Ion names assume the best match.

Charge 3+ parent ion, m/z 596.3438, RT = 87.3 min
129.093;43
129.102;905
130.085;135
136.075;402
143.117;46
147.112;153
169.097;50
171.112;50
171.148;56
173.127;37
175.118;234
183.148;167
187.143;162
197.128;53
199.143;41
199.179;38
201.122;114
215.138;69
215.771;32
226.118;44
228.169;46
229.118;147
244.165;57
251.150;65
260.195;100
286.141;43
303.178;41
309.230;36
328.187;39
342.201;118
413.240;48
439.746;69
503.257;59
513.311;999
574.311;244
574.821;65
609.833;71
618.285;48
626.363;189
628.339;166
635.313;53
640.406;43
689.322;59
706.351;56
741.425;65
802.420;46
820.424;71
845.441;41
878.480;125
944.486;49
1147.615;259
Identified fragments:
ion	m/z
y1	175.118
b2	228.169
b3-H2O	309.230
internal-VVE	328.187
internal-VEI	342.201
internal-VEIA	413.240
y7^2	439.746
y4	513.311
y10^2	574.311
y11^2	609.833
y5	628.339
internal-PATHLD	635.313
b6	640.406
y6	741.425
y7	878.480
y10	1147.615
Leading candidate: KVVEIAPATHLDPQLR (prob. 0.99)
Chemical formula: C80H135N23O23; Monoisotopic mass: 1786.0101 Da; Precursor mass error: -0.3 ppm; Backbone bonds with an ion: 8 of 15; Precursor neutral mass: 1786.010 Da; Cleavage: one end was not made by the enzyme; Order not shown by the fragments: K1-V2, V3-I5, P7-T9, P13-L15

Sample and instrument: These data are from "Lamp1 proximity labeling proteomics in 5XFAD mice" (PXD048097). This one is from Mus musculus. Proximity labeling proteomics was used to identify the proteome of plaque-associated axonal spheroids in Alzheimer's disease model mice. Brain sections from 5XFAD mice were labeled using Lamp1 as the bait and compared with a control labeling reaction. The proteins had been digested by trypsin. Note that the data were acquired on Q Exactive with HCD fragmentation.